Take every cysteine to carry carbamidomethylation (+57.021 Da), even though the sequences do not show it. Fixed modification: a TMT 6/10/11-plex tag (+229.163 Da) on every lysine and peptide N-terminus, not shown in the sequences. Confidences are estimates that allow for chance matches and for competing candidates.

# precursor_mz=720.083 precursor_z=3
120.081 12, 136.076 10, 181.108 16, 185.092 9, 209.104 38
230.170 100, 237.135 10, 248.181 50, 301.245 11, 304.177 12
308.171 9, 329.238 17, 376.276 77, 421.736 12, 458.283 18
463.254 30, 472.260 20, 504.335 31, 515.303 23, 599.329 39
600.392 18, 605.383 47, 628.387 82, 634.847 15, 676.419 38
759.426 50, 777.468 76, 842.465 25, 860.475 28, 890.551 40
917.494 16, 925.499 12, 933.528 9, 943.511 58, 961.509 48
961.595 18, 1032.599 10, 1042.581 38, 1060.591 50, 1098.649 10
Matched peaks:
ion	m/z
y1	376.276
y2	504.335
y3	605.383
y4	676.419
y5	777.468
y6	890.551
y7	961.595
y8	1098.649
b1	329.238
b2	458.283
b3	515.303
b4	628.387
b5	759.426
b6	860.475
b8	1060.591
b9++	599.329
b10++	634.847
b6-H2O	842.465
b7-H2O	943.511
b8-H2O	1042.581
a1	301.245
a4	600.392
a8	1032.599
HA-CO internal	181.108
HA internal	209.104
VH internal	237.135
VHA internal	308.171
whole tag	230.170
Proposed peptides: {"VEGLMTTVHAITATQK": "99%"}
Bonds covered: 14 of 15
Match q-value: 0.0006
Protein: Glyceraldehyde-3-phosphate dehydrogenase (GAPDH, P04406)
Protein's organism: Homo sapiens
Neutral mass: 2157.227 Da
Peptide ends: one end was not made by the enzyme
Stretches of unproven order: T7-V8

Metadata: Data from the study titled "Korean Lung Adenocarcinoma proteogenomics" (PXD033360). Organism of origin: Homo sapiens. Recorded for this sample: material: lung tissue; clinical group: never-smoker lung adenocarcinoma without EGFR or ALK alteration; extract: tryptic peptides, high-pH reversed-phase fraction, global proteome; fraction: 2. Protease used: trypsin. Spectra were recorded on Q Exactive using HCD fragmentation.